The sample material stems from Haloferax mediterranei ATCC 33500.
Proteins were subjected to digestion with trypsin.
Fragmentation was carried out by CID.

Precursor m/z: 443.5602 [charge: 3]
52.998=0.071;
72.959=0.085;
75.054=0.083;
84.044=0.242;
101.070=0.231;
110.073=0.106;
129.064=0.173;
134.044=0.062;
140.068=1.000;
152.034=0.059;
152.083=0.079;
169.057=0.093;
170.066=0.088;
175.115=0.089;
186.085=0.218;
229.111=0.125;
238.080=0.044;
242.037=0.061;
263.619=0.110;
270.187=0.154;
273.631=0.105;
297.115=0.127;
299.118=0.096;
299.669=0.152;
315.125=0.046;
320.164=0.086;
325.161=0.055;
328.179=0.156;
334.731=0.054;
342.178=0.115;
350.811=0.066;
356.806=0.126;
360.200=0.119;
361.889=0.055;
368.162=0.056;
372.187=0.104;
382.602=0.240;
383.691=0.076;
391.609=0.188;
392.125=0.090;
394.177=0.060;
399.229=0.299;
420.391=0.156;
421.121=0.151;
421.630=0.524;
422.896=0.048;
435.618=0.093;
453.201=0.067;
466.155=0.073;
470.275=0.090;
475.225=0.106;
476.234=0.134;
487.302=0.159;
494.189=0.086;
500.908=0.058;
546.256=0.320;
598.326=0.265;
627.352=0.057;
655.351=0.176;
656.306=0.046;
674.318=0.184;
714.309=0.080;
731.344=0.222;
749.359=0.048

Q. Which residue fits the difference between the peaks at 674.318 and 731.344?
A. A gap of 57.026 fits glycine (G), residue mass 57.021.

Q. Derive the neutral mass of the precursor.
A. The expression (m/z − 1.00728) × 3 evaluates to 1327.659 Da.

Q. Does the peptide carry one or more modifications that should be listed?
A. The answer is no.

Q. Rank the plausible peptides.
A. RIEAQGQADANR (99%)

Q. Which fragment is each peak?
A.
E-H2O immonium: 84.044
Q immonium: 101.070
y1: 175.115
y4-H2O 2+: 229.111
b2: 270.187
y5 2+: 273.631
b5 2+: 299.669
b6 2+: 328.179
y3: 360.200
b7-NH3 2+: 383.691
b3: 399.229
b4: 470.275
y4: 475.225
b9-H2O 2+: 476.234
y5: 546.256
b5: 598.326
a6: 627.352
b6: 655.351
y6-H2O: 656.306
y6: 674.318
y7-NH3: 714.309
y7: 731.344